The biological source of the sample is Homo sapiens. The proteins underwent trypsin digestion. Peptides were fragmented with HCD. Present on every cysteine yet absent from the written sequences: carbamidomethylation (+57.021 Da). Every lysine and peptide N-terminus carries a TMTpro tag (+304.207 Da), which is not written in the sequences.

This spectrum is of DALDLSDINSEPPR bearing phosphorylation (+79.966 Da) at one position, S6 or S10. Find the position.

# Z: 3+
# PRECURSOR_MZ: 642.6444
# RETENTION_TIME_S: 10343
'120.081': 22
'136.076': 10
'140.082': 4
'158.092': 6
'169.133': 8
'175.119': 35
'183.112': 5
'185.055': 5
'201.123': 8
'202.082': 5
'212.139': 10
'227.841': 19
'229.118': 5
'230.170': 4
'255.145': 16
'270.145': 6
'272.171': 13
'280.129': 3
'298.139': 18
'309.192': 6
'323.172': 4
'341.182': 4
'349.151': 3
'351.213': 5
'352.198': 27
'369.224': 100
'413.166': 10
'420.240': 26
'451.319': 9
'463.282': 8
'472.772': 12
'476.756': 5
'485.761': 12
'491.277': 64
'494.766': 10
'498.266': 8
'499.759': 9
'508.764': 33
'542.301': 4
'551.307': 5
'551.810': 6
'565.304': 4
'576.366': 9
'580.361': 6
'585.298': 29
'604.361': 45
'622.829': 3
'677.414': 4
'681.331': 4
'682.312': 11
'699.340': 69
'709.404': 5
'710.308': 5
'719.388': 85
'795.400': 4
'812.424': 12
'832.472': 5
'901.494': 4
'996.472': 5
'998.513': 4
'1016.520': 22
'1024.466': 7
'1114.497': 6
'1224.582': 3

The position is S6, as in DALDLS(ph)DINSEPPR. Localization to S6 is in line with y5 at 585.298, y6 at 699.340 and y7 at 812.424; localization to S10 is not.

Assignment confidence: 99%
Interpreted peaks:
158.09 → y1-NH3
175.12 → y1
201.12 → internal LD-CO
202.08 → internal NS
229.12 → internal LD
255.15 → y2-NH3
272.17 → y2
351.21 → y3-H2O
352.20 → y3-NH3
369.22 → y3
420.24 → b1
463.28 → a2
491.28 → b2
498.27 → y4
576.37 → a3
585.30 → y5
604.36 → b3
681.33 → y6-H2O
682.31 → y6-NH3
699.34 → y6
719.39 → b4
795.40 → y7-NH3
812.42 → y7
832.47 → b5
901.49 → b6-H3PO4
996.47 → y9-H3PO4
1016.52 → b7-H3PO4
1114.50 → b7
1224.58 → y11-H3PO4